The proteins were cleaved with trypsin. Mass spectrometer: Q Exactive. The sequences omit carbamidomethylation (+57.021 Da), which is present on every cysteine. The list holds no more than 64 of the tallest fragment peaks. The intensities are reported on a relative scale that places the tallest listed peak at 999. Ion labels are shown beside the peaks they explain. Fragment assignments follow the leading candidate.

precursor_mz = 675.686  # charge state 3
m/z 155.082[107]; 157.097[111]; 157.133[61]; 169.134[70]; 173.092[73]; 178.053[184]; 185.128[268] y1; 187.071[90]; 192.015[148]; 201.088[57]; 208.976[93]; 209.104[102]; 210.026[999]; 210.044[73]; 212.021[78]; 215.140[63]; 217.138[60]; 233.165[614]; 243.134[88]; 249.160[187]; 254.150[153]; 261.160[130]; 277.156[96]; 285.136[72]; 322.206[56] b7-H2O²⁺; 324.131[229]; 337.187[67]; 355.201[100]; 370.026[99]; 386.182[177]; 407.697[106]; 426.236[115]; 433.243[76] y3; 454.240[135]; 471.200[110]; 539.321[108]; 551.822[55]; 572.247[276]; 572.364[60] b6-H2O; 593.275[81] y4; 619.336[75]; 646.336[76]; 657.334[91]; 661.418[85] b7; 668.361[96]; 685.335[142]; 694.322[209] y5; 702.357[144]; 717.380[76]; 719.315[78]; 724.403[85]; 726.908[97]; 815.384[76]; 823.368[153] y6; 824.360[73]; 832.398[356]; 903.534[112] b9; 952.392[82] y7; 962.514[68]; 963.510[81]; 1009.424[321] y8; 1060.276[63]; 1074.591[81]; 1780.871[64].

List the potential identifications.
1) K(+8)VPGVTAIELGEETCTFR(+10) (high, 99%)